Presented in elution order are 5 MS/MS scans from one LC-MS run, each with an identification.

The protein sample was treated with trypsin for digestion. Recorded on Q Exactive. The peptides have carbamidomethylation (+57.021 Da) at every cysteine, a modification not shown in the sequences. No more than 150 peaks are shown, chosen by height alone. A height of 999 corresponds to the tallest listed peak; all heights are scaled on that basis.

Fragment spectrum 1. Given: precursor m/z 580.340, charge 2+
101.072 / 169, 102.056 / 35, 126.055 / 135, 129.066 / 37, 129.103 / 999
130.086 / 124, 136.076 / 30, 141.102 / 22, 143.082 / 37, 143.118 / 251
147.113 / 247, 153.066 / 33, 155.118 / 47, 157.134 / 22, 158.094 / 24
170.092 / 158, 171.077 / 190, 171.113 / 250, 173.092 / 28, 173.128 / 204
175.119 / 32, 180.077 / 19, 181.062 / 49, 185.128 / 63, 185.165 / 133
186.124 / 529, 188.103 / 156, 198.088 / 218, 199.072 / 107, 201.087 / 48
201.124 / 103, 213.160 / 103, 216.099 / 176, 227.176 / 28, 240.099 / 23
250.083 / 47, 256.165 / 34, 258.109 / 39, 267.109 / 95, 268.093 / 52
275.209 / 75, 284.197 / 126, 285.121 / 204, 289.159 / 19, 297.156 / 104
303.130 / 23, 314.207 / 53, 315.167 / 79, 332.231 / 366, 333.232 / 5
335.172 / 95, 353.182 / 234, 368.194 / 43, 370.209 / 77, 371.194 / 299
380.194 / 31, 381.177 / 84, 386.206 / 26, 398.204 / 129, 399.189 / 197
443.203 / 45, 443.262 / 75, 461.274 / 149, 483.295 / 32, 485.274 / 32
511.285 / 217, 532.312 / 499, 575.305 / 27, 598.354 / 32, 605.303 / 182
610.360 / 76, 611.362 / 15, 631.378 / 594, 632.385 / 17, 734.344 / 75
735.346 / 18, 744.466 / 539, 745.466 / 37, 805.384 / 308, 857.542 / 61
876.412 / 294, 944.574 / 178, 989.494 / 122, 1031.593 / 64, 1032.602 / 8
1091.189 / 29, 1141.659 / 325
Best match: QSSILVAEGKK, confident
Fragment assignments: 101.072 a1, 102.056 Imm-E, 129.103 y1-H2O, 130.086 y1-NH3, 143.118 internal VA-CO, 147.113 y1, 171.113 internal VA, 173.092 internal AE-CO, 173.128 internal SI-CO, 185.165 internal LV-CO, 186.124 internal GK, 188.103 a2, 198.088 b2-H2O, 199.072 b2-NH3, 201.087 internal AE, 201.124 internal SI, 213.160 internal LV, 216.099 b2, 227.176 internal IL, 240.099 internal AEG-H2O, 258.109 internal AEG, 275.209 y2, 284.197 internal LVA, 285.121 b3-H2O, 297.156 internal EGK-H2O, 303.130 b3, 314.207 internal SIL, 315.167 internal EGK, 332.231 y3, 333.232 y3 isotope, 386.206 internal AEGK, 398.204 b4-H2O, 399.189 b4-NH3, 443.262 y4-H2O, 461.274 y4, 511.285 b5-H2O, 532.312 y5, 610.360 b6-H2O, 611.362 b6-H2O isotope, 631.378 y6, 632.385 y6 isotope, 744.466 y7, 745.466 y7 isotope, 857.542 y8, 944.574 y9

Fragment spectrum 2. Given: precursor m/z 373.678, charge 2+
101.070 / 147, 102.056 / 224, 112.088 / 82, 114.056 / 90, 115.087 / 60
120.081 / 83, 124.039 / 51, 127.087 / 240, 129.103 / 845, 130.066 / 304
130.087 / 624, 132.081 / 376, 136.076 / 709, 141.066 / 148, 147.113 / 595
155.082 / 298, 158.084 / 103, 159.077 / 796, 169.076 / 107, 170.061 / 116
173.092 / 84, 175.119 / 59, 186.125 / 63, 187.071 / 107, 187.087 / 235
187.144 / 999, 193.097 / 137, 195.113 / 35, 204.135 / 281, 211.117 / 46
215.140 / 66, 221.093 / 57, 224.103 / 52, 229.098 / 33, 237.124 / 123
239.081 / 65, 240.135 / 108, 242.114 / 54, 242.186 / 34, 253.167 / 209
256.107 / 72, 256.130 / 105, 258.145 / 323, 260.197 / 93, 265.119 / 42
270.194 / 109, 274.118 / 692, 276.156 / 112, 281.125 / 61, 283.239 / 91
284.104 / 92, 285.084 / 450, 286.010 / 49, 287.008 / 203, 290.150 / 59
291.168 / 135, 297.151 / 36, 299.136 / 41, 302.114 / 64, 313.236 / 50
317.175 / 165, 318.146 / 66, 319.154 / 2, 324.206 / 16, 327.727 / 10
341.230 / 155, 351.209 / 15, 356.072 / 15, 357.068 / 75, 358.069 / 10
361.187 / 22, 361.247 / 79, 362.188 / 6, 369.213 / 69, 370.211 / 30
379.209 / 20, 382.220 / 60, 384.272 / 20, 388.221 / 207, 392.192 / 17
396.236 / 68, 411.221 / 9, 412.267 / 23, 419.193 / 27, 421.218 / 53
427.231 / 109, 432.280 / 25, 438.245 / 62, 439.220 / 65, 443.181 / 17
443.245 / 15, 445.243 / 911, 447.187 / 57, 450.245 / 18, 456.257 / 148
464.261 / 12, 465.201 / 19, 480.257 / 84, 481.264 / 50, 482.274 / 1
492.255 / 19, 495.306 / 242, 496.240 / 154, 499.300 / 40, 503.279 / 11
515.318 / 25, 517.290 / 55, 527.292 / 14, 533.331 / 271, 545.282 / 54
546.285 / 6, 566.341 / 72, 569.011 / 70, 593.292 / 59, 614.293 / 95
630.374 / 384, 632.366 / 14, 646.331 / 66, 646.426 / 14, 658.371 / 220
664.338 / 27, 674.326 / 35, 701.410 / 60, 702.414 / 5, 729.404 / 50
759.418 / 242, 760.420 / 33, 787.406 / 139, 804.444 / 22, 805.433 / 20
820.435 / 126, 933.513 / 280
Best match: DWGPSGK, confident
Fragment assignments: 129.103 y1-H2O, 130.087 y1-NH3, 147.113 y1, 186.125 y2-H2O, 204.135 y2, 224.103 internal GPS-H2O, 242.114 internal GPS, 274.118 a2, 284.104 b2-H2O, 291.168 y3, 299.136 internal GPSG, 302.114 b2, 370.211 y4-H2O, 388.221 y4, 427.231 y5-H2O, 445.243 y5, 614.293 y6-NH3

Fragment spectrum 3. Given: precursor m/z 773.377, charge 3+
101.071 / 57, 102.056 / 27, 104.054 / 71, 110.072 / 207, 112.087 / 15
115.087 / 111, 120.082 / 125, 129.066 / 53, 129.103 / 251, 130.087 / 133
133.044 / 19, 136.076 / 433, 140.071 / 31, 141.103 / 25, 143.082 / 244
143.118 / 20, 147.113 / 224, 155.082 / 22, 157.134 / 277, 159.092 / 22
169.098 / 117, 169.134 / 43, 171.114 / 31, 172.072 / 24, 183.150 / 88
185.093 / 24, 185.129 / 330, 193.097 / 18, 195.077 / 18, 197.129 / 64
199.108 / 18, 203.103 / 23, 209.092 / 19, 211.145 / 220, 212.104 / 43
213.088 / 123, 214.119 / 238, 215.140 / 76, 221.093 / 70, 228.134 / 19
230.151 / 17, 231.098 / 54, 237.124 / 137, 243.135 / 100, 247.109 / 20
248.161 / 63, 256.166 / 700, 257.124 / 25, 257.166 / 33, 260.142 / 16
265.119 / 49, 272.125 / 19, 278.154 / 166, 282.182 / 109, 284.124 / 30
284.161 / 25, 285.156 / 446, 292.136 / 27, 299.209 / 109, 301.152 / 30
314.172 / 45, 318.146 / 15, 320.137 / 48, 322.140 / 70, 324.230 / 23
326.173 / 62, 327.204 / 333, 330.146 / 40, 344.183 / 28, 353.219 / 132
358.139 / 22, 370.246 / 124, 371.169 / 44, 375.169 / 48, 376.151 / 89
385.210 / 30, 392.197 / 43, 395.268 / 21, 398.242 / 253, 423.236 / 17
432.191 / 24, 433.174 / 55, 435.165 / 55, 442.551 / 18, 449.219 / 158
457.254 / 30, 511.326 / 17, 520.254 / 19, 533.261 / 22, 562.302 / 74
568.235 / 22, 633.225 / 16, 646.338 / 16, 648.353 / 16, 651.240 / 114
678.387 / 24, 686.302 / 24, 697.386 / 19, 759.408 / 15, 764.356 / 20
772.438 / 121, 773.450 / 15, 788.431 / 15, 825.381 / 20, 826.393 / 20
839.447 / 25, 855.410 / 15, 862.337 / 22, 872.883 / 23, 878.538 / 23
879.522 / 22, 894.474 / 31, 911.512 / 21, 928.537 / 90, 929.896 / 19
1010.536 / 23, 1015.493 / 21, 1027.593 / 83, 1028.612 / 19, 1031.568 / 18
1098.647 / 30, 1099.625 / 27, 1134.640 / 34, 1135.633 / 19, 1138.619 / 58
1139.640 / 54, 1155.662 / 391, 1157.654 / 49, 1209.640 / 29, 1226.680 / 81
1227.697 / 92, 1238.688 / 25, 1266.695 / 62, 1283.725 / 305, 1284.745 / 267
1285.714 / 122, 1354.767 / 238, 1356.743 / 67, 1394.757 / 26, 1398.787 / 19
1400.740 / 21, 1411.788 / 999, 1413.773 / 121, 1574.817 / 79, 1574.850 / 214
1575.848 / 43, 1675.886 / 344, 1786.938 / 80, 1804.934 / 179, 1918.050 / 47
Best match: [Gln->pyro-Glu]-QAHDTDPNLSAHTMLENLVTK, fairly confident
Fragment assignments: 101.071 Imm-Q, 102.056 Imm-E, 104.054 Imm-M, 110.072 Imm-H, 129.103 y1-H2O, 130.087 y1-NH3, 147.113 y1, 155.082 a2, 230.151 y2-H2O, 248.161 y2, 320.137 b3, 435.165 b4, 633.225 b6-H2O, 651.240 b6, 686.302 b13++, 862.337 b8, 872.883 b16++
Probable co-eluting peptide: AAIAAIETYGAGAGAVRPIIGNMK/3 at m/z 772.42, with 143.082 b2, 256.166 b3, 278.154 y2, 327.204 b4, 392.197 y3, 398.242 b5, 449.219 y4, 511.326 b6, 562.302 y5, 772.438 y7, 928.537 y8, 1098.647 y10, 1283.725 y13, 1354.767 y14, 1411.788 y15, 1574.850 y16, 1804.934 y18

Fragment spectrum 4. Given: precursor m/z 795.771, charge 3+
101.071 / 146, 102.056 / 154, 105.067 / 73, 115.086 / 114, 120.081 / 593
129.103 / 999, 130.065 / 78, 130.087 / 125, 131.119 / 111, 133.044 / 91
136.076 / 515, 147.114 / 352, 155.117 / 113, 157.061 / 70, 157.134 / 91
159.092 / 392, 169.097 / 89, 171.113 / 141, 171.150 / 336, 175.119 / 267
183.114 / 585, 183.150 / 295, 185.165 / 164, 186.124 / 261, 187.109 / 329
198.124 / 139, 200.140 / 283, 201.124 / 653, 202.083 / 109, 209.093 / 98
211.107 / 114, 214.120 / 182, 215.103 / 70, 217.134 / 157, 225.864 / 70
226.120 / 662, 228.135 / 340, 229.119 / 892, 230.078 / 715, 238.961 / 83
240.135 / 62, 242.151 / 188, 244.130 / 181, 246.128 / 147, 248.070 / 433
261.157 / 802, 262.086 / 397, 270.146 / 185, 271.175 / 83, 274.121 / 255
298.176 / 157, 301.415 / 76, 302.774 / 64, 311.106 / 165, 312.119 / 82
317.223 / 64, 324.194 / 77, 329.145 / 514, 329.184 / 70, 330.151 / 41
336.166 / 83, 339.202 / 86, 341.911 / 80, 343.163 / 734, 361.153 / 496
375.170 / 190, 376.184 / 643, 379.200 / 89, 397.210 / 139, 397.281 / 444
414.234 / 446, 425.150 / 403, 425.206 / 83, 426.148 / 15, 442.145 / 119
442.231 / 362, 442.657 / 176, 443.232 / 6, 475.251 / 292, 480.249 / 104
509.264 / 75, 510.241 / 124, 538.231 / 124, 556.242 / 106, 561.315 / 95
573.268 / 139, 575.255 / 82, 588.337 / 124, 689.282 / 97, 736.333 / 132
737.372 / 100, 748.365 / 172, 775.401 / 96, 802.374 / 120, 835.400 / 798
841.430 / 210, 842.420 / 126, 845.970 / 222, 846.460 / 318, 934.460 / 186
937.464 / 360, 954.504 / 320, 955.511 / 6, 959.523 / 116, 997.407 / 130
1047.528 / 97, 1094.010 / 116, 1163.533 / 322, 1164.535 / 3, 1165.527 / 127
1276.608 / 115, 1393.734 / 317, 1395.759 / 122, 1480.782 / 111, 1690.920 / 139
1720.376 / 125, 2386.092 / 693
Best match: EVLQPQPISPDKVISYMLTAR, fairly confident
Fragment assignments: 101.071 Imm-Q, 102.056 a1, 136.076 Imm-Y, 175.119 y1, 201.124 a2, 211.107 b2-H2O, 229.119 b2, 324.194 b3-H2O, 737.372 y6-NH3, 775.401 b7-NH3, 841.430 y7, 845.970 y15++, 937.464 y8-NH3, 954.504 y8, 955.511 y8 isotope, 1393.734 y12, 1480.782 y13, 1690.920 y15
Probable co-eluting peptide: LDNVMYM[Oxidation]NIINDVSCLVDNK/3 at m/z 796.04, with 147.114 y1, 261.157 y2, 343.163 b3, 376.184 y3, 442.231 b4, 475.251 y4, 573.268 b5, 588.337 y5, 736.333 b6, 748.365 y6, 835.400 y7, 934.460 y8, 997.407 b8, 1163.533 y10

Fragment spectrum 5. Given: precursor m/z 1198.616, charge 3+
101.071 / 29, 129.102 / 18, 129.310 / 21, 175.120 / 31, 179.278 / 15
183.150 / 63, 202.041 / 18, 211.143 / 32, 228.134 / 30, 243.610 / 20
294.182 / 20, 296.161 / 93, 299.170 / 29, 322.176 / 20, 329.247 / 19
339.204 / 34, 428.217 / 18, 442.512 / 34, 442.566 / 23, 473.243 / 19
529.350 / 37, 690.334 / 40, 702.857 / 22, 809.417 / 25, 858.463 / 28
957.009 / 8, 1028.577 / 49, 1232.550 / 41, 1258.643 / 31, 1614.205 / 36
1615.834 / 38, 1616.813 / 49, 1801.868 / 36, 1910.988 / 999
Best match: INAEVEKMDMAIQPIPPTPLFDDAVAEEAGILR, fairly confident
Fragment assignments: 101.071 Imm-Q, 175.120 y1, 183.150 internal PI-CO, 211.143 internal PI, 228.134 b2, 296.161 internal PPT, 299.170 b3, 339.204 internal IQP, 428.217 b4, 473.243 internal PLFD, 529.350 y5, 858.463 y8, 1028.577 y10, 1232.550 b11, 1258.643 y12, 1615.834 y15, 1910.988 y18